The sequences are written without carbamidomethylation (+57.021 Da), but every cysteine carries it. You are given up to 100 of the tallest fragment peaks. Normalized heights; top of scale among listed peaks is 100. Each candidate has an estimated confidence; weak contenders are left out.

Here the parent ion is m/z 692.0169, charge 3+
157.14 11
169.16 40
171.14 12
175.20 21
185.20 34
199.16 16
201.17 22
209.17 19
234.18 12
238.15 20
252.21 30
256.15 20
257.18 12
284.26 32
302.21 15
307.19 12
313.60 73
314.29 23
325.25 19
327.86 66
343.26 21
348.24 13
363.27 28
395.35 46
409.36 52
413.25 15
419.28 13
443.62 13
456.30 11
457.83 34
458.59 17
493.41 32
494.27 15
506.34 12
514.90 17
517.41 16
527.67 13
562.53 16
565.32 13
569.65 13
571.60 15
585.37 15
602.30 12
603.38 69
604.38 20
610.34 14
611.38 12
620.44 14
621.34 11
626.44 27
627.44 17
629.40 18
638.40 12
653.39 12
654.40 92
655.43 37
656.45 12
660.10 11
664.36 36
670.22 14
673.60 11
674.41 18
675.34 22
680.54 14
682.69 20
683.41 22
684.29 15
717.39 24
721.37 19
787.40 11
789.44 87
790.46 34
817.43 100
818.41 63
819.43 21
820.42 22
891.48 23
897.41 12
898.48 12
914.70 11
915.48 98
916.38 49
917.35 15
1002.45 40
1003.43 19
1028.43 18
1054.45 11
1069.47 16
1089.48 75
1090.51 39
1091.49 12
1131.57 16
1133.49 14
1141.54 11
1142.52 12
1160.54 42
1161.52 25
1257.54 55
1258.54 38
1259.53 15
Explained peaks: b7 at 817.43; y8 at 915.48; b6 at 654.40; y10 at 1089.48; y5 at 603.38; b6++ at 327.86; y7 at 818.41; y12 at 1257.54; b7++ at 409.36; y8 iso1 at 916.38; y11 at 1160.54; y9 at 1002.45; a2 at 169.16; y10 iso1 at 1090.51; y12 iso1 at 1258.54; b6 iso1 at 655.43; b8++ at 457.83; y1 at 185.20; b9++ at 493.41; b3 at 363.27; y11 iso1 at 1161.52; y6 at 717.39; y3 at 343.26; y7 iso1 at 819.43; y5 iso1 at 604.38; y9 iso1 at 1003.43; b5 at 517.41; y5++ at 302.21; y11-H2O or b11-NH3 at 1142.52; y4 at 506.34; y8-H2O or b8-NH3 at 897.41; b11-H2O at 1141.54
Assignment: PVR[Label:13C(6)15N(4)]PGHYPASSPTNPYGTR[Label:13C(6)15N(4)] - 99%
Chemical formula: C79[13C]12H136N20[15N]8O27
Error: -0.3 ppm
Cleavages seen: 14 of 18
Organism: Homo sapiens
Precursor neutral mass: 2073.029 Da
Residues the ladder does not order: P1-R3, P4-G5, G17-T18

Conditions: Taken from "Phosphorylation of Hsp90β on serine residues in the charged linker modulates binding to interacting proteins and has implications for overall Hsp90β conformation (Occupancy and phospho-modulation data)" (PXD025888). Taxonomy: Homo sapiens. For these measurements the instrument was Orbitrap Fusion. The fragment scans are low resolution (about ±0.5 m/z).